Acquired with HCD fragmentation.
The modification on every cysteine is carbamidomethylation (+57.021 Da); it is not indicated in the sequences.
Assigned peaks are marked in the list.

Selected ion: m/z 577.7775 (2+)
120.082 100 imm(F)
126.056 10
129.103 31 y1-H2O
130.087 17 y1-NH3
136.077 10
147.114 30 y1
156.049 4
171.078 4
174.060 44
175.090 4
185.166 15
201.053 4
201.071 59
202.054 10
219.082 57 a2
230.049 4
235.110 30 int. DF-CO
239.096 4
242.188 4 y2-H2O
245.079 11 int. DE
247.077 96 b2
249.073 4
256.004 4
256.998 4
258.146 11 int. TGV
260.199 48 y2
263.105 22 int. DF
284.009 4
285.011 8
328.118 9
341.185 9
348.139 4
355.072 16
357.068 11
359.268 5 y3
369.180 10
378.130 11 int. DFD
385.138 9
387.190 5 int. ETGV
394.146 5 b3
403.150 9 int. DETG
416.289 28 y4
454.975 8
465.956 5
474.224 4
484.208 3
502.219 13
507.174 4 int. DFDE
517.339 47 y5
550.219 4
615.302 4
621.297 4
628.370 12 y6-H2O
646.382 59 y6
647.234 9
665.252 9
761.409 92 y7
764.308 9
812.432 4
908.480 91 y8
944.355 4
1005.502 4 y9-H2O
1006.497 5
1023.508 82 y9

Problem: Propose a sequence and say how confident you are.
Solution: MDFDETGVLK, firm

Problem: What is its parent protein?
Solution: Cytosolic 5'-nucleotidase 3A (NT5C3A, Q9H0P0), residues 231 to 240.

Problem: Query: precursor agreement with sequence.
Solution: Error in ppm: +6.9 (calculated m/z 577.7735).

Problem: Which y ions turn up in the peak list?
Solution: y1, y2, y3, y4, y5, y6, y7, y8 and y9.